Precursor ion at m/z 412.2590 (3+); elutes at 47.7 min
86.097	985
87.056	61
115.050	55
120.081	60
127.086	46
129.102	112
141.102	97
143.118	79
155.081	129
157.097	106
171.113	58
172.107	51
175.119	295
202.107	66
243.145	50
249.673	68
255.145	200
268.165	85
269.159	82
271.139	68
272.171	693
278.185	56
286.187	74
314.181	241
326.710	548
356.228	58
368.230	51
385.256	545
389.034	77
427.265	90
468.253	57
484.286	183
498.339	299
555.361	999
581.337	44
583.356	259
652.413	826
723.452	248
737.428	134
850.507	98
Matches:
- VGLK(+114.04)APGIIPR (prob. 99%)
Elemental formula: C56H99N17O14; Monoisotopic mass: 1233.7557 Da; Matched intensity: 91%; Source protein: ATP synthase F(1) complex subunit alpha, mitochondrial (Atp5f1a, Q03265); Location: 172-182; Organism: Mus musculus; Residues the ladder does not order: V1-G2, L3-K4
Ion assignments: imm L/I 86.097, internal-PG-28 127.086, a2 129.102, internal-GL-28 143.118, internal-PG 155.081, b2 157.097, internal-GL 171.113, y1 175.119, y4^2 249.673, y2-17 255.145, internal-PGI 268.165, y2 272.171, y5^2 278.185, internal-K(+114.04)A-28 286.187, internal-K(+114.04)A 314.181, y6^2 326.710, internal-LK(+114.04) 356.228, y3-17 368.230, y3 385.256, internal-LK(+114.04)A 427.265, internal-K(+114.04)APG 468.253, internal-GLK(+114.04)A 484.286, y4 498.339, y5 555.361, b5 583.356, y6 652.413, y7 723.452, b7 737.428, b8 850.507

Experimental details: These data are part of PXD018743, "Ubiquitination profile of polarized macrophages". The sample was obtained from Mus musculus. Recorded for this sample: material: macrophages; treatment: lipopolysaccharide; extract: K-ε-GG ubiquitin remnant peptide enrichment. Digestion was done with trypsin. Setup: Q Exactive, HCD.